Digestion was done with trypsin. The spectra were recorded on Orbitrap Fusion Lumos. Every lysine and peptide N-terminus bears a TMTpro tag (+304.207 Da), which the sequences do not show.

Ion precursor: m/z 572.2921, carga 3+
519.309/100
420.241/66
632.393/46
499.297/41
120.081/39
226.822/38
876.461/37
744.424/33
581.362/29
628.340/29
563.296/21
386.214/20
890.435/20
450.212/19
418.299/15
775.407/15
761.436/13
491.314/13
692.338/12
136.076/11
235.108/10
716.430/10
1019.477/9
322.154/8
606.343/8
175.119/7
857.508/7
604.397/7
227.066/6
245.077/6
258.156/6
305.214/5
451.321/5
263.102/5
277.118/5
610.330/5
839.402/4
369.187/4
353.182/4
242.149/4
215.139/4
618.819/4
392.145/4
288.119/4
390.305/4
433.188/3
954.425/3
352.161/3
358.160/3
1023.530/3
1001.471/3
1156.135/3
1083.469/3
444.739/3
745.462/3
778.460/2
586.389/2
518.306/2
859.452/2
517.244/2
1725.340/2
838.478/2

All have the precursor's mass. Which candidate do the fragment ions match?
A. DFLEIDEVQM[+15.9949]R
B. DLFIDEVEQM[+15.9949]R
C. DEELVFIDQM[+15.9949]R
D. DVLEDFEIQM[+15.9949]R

Option: D; peptide: DVLEDFEIQM[+15.9949]R. b and y ions matched to peaks: 4 for A, 4 for B, 4 for C and 14 for D.

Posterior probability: 99%
Ion assignments: 120.08 [imm F], 175.12 [y1], 227.07 [internal-ED-H2O], 235.11 [internal-DF-CO], 242.15 [internal-IQ], 245.08 [internal-ED], 258.16 [y2-CH4SO], 263.10 [internal-DF], 277.12 [internal-FE], 305.21 [tag ion], 322.15 [y2], 358.16 [internal-LED], 386.21 [y3-CH4SO], 392.15 [internal-EDF], 420.24 [b1], 433.19 [y3-NH3], 450.21 [y3], 491.31 [a2], 499.30 [y4-CH4SO], 519.31 [b2], 563.30 [y4], 604.40 [a3], 628.34 [y5-CH4SO], 632.39 [b3], 692.34 [y5], 761.44 [b4], 775.41 [y6-CH4SO], 839.40 [y6], 876.46 [b5], 890.44 [y7-CH4SO], 954.43 [y7], 1019.48 [y8-CH4SO], 1023.53 [b6], 1083.47 [y8]